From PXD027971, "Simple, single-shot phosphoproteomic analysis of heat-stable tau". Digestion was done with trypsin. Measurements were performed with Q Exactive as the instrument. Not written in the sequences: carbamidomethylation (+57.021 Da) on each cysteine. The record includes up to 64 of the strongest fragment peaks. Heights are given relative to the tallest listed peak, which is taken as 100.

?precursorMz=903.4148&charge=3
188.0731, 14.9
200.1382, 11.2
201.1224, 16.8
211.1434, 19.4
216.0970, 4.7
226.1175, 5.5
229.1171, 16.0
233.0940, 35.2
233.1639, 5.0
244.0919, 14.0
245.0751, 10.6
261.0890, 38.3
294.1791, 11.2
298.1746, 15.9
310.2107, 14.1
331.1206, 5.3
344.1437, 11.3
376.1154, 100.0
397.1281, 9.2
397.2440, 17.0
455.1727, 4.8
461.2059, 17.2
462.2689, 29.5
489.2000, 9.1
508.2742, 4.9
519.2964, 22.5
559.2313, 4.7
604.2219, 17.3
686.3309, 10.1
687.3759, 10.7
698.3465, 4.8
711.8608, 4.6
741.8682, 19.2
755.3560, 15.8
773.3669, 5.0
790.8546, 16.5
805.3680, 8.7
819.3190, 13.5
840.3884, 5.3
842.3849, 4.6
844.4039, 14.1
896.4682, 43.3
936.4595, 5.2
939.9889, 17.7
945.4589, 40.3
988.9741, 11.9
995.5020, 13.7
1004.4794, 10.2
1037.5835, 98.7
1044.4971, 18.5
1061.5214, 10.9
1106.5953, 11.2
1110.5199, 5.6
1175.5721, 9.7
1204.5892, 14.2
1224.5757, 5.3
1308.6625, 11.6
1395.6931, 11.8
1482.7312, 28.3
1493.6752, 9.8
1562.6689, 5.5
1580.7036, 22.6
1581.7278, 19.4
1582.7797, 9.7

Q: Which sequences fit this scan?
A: MEDLDQSPLVSSSDS[Phospho]PPRPQPAFK
Match confidence: 98%
Runners-up: n/a

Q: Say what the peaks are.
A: 201.1224 is internal DL-CO; 211.1434 is internal PL; 216.0970 is internal QS; 226.1175 is internal PQ; 229.1171 is internal DL; 233.0940 is a2; 244.0919 is internal DQ; 245.0751 is internal ED; 261.0890 is b2; 294.1791 is y2; 298.1746 is internal SPL; 310.2107 is internal PLV; 331.1206 is internal DQS; 344.1437 is internal DLD; 376.1154 is b3; 397.2440 is internal SPLV; 461.2059 is a4; 462.2689 is y4; 489.2000 is b4; 519.2964 is y9^2; 604.2219 is b5; 687.3759 is y6; 698.3465 is y13-H3PO4^2; 741.8682 is y14-H3PO4^2; 790.8546 is y14^2; 819.3190 is b7; 840.3884 is y15^2; 896.4682 is y17-H3PO4^2; 936.4595 is y17-H2O^2; 939.9889 is y18-H3PO4^2; 945.4589 is y17^2; 988.9741 is y18^2; 1037.5835 is y9; 1044.4971 is y19-NH3^2; 1061.5214 is y20-H3PO4^2; 1106.5953 is y10-H3PO4; 1110.5199 is y20^2; 1175.5721 is y22-H3PO4^2; 1204.5892 is y10; 1224.5757 is y22^2; 1308.6625 is y12-H3PO4; 1395.6931 is y13-H3PO4; 1482.7312 is y14-H3PO4; 1493.6752 is y13; 1580.7036 is y14

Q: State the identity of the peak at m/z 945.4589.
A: Assignment for m/z 945.4589: y17^2, i.e. the last 17 residues (PLVSSSDSPPRPQPAFK), charge 2+.

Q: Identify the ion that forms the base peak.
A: At m/z 376.1154: b3, corresponding to the first 3 residues (MED), charge 1+.

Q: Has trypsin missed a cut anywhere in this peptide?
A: No site was missed.

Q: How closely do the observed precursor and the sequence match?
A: Calculated m/z 903.4140 implies an error of +0.9 ppm.